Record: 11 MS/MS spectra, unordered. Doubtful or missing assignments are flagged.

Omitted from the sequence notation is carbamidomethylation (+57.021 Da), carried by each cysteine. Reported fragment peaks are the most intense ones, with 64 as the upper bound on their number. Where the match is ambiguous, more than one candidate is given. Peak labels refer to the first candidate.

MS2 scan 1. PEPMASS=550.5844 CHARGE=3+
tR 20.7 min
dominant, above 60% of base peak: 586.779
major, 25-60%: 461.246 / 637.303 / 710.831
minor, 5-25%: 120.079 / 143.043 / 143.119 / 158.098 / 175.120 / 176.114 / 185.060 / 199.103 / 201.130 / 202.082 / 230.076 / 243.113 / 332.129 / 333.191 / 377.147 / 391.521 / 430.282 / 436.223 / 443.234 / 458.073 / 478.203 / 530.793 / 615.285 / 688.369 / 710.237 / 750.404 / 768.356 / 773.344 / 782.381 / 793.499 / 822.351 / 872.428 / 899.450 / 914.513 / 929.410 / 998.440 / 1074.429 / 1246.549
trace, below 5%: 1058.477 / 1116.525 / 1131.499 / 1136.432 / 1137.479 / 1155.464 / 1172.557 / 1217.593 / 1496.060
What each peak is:
y1 175.120
y3 430.282
y5 688.369
y9 1172.557
y9++ 586.779
y10++ 637.303
y11++ 710.831
y12++ 768.356
b2 230.076
b3 377.147
b4 478.203
y8-NH3 1058.477
a2 202.082
immonium F 120.079
Candidates, best first:
1. NDFTPEEEEEVRR (confidence 99%)

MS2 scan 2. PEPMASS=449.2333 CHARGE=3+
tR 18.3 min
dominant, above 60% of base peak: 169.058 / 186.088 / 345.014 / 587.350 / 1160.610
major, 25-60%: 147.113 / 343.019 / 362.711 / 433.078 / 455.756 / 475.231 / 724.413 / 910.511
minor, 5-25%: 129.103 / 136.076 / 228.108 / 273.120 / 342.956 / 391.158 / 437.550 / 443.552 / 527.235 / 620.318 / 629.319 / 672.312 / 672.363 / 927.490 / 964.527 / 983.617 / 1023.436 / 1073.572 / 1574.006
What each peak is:
y1 147.113
y7 587.350
y8 724.413
y8++ 362.711
y10 910.511
y10++ 455.756
y11 1073.572
y12 1160.610
b2 186.088
b3 273.120
y1-H2O 129.103
y13-NH3++ 629.319
immonium Y 136.076
Candidates, best first:
1. ANSYSVHGAALGAK (confidence 90%)

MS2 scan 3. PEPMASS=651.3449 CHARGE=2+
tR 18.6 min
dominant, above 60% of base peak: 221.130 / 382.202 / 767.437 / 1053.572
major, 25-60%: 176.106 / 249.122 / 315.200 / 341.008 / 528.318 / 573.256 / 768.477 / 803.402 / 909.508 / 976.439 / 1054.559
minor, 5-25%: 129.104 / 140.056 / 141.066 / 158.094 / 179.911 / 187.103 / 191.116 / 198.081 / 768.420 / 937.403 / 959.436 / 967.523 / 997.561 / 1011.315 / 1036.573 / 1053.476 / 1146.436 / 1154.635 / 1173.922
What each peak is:
y3 315.200
y6 528.318
y9 767.437
y11 909.508
y13 1053.572
b2 249.122
a2 221.130
Candidates, best first:
1. FTGSAAPAAAAAPAK (confidence 90%)

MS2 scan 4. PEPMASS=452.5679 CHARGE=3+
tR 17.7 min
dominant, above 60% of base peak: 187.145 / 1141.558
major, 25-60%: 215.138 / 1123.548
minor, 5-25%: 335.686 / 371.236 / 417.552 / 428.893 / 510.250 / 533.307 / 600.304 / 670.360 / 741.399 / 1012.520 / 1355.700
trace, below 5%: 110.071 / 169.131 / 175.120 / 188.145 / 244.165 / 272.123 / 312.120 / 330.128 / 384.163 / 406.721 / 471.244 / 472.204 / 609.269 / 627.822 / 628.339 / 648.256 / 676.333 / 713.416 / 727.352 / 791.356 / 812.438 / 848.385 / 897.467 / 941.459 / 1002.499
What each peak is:
y1 175.120
y5 533.307
y6 670.360
y6++ 335.686
y7 741.399
y8 812.438
y8++ 406.721
y9++ 471.244
y10 1012.520
y11 1141.558
y12++ 627.822
b2 215.138
y11-H2O 1123.548
a2 187.145
internal-AEA 272.123
internal-EAE-H2O 312.120
internal-EAE 330.128
immonium H 110.071
a2 13C 188.145
Candidates, best first:
1. TIEAEAAHGTVTR (confidence 80%)
2. TLEAEAAHGTVTR (confidence 20%)
Mass alone cannot separate the I and L versions.

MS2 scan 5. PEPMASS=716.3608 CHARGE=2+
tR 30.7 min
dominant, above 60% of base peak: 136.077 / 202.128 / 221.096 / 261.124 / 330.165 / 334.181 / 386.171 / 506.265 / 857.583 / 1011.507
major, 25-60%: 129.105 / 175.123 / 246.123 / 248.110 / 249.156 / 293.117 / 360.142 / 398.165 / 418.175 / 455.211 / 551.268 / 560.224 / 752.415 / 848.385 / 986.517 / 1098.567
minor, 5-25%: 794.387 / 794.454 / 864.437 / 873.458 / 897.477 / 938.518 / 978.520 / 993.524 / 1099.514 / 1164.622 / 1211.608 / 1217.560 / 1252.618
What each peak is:
y8 1011.507
y8++ 506.265
y9 1098.567
y10 1211.608
b2 221.096
b3 334.181
y8-H2O 993.524
immonium Y 136.077
Candidates, best first:
1. GYISPYFITDQK (confidence 90%)

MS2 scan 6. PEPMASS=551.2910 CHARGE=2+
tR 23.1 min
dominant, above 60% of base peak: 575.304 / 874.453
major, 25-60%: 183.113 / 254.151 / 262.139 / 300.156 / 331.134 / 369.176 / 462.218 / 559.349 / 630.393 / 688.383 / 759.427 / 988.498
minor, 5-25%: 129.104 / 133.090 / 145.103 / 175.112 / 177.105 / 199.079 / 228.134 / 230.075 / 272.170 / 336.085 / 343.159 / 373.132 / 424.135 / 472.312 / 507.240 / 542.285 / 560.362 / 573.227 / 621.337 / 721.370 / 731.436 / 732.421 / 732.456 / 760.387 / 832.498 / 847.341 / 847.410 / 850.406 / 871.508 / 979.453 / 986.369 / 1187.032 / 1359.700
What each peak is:
y2 262.139
y4 462.218
y5 575.304
y6 688.383
y7 759.427
y8 874.453
y9 988.498
b2 228.134
b3 343.159
y1-H2O 129.104
parent-H2O++ 542.285
internal-DAI 300.156
Candidates, best first:
1. LNDAILAEDK (confidence 99%)

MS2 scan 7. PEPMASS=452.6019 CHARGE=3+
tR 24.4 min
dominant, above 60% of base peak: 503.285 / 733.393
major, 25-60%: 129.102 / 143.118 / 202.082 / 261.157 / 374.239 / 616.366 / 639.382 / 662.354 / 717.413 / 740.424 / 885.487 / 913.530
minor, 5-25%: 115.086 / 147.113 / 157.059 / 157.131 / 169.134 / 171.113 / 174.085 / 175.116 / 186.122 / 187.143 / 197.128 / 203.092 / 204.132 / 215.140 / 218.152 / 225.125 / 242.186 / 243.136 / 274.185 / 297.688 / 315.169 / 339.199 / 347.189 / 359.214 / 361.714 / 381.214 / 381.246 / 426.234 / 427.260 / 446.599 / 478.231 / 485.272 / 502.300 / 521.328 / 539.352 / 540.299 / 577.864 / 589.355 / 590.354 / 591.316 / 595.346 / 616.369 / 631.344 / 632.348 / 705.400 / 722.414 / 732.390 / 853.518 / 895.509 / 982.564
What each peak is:
y1 147.113
y2 204.132
y3 261.157
y4 374.239
y5 503.285
y6 616.366
y7 717.413
y7++ 359.214
y9 913.530
y10++ 521.328
y11++ 577.864
b2 202.082
b3 315.169
b6 639.382
b7 740.424
b8 853.518
b8++ 427.260
b9 982.564
y1-H2O 129.102
y5-H2O 485.272
y5-H2O++ 243.136
y9-H2O 895.509
b4-NH3 426.234
b7-H2O 722.414
b7-H2O++ 361.714
a2 174.085
parent-H2O+++ 446.599
internal-LG-CO 143.118
internal-PV-CO 169.134
internal-LG 171.113
internal-TL-CO 187.143
internal-PV 197.128
internal-TL 215.140
internal-LK 242.186
Candidates, best first:
1. SNLKPVTLELGGK (confidence 99%)

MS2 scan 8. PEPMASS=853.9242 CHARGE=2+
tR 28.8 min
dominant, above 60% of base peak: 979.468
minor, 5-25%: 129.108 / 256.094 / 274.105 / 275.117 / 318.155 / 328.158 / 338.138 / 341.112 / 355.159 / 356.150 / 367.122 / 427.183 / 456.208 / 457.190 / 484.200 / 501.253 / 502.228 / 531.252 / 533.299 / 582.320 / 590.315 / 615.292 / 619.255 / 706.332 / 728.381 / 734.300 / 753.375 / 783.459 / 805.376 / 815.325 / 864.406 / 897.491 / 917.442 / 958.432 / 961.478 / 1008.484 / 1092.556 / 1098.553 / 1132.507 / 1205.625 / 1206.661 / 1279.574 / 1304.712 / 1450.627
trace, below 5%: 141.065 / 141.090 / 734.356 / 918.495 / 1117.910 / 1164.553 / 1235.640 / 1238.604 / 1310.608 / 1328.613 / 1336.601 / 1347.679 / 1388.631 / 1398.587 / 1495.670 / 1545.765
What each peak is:
y5 533.299
y6 590.315
y7 753.375
y9 979.468
y10 1092.556
y11 1205.625
y12 1304.712
b6 615.292
b7 728.381
y8-H2O 864.406
y9-H2O 961.478
b5-H2O 484.200
a3 274.105
Candidates, best first:
1. EGDTVLLPEYGGTEVK (confidence 90%)

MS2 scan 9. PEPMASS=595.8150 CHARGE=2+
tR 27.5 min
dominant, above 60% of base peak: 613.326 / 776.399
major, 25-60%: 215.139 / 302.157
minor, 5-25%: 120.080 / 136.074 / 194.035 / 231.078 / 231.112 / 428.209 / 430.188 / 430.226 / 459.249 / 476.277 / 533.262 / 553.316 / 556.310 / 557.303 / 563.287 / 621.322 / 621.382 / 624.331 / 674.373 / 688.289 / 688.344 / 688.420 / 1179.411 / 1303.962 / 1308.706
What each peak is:
y5 459.249
y6 556.310
y7 613.326
y8 776.399
b3 302.157
immonium Y 136.074
Candidates, best first:
1. GMLLYGPPGTGK (confidence 90%)

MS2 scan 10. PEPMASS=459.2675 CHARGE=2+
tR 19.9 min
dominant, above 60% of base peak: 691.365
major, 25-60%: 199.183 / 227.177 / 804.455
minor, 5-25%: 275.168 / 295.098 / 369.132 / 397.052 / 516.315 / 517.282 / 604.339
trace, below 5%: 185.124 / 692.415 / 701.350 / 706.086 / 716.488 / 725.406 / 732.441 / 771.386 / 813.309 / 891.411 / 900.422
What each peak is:
y2 275.168
y5 604.339
y6 691.365
y7 804.455
b2 227.177
a2 199.183
Candidates, best first:
1. ILSSIEQK (confidence 45%)
2. IISSIEQK (confidence 45%)
Mass alone cannot separate the I and L versions.

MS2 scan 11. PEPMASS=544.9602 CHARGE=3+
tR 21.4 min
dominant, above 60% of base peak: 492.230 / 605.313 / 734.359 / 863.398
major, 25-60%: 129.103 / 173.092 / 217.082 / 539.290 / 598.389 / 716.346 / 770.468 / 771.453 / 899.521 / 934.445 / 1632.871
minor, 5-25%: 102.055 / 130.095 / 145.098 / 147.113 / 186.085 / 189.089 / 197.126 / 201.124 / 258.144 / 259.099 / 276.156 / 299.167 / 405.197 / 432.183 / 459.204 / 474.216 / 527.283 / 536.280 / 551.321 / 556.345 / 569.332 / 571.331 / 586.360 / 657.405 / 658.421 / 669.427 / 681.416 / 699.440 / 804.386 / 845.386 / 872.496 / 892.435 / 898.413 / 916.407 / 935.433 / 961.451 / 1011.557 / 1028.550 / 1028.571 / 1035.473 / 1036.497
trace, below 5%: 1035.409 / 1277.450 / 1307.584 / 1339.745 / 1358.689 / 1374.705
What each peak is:
y1 147.113
y2 276.156
y3 405.197
y4 492.230
y5 605.313
y6 734.359
y7 863.398
y8 934.445
y9 1035.473
b2++ 129.103
b5 598.389
b6 699.440
b7 770.468
b8 899.521
b9 1028.571
b10++ 571.331
y2-H2O 258.144
y4-H2O 474.216
y6-H2O 716.346
y7-H2O 845.386
y8-NH3++ 459.204
y12-H2O 1358.689
b6-H2O 681.416
parent-NH3+++ 539.290
parent 1632.871
internal-TA-CO 145.098
internal-TA 173.092
internal-LS 201.124
internal-SE 217.082
immonium E 102.055
Candidates, best first:
1. KKLDLTAEELSEEK (confidence 99%)

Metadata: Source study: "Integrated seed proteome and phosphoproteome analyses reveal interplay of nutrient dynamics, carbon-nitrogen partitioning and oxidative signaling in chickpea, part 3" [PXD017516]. The sample was sourced from Cicer arietinum. Phenol extraction with methanolic ammonium acetate precipitation, TFE-based in-solution trypsin digestion, TiO2 phosphopeptide enrichment; LC-MS/MS on TripleTOF 6600. Proteolysis was carried out with trypsin. Instrument of acquisition: TripleTOF 6600.